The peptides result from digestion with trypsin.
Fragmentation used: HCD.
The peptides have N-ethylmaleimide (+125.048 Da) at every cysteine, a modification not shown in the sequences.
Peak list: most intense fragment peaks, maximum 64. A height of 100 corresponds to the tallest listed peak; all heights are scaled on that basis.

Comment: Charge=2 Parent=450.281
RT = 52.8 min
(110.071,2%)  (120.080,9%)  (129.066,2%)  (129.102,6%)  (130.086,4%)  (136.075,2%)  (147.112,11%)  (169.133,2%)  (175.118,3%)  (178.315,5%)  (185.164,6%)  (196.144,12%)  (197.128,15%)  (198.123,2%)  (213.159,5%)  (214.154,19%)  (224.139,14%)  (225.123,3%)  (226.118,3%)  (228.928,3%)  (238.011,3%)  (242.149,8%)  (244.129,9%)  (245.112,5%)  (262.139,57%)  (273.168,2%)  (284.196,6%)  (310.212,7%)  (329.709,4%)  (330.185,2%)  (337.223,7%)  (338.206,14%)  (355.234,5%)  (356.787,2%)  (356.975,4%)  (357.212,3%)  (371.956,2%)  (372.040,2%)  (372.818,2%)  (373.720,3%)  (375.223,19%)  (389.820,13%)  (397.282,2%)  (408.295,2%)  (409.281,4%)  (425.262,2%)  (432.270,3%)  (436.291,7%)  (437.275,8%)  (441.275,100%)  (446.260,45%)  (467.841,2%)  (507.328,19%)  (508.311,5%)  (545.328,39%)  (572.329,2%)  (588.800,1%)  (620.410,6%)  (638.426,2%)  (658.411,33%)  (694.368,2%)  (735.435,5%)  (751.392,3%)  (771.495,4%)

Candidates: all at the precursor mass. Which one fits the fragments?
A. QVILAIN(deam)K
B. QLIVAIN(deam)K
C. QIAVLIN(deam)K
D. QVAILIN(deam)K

B

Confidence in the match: confident, 99%
Assignments: 129.102: y_1-H2O; 130.086: y_1-NH3; 147.112: y_1; 185.164: internal IV-CO; 213.159: internal IV; 214.154: a_2; 224.139: b_2-H2O; 225.123: b_2-NH3; 242.149: b_2; 244.129: y_2-H2O; 245.112: y_2-NH3; 262.139: y_2; 273.168: y_5++; 284.196: internal IVA; 329.709: y_6++; 337.223: b_3-H2O; 338.206: b_3-NH3; 355.234: b_3; 357.212: y_3-H2O; 375.223: y_3; 397.282: internal LIVA; 436.291: b_4-H2O; 437.275: b_4-NH3; 441.275: p-H2O++; 446.260: y_4; 507.328: b_5-H2O; 508.311: b_5-NH3; 545.328: y_5; 620.410: b_6-H2O; 638.426: b_6; 658.411: y_6; 735.435: b_7-H2O; 771.495: y_7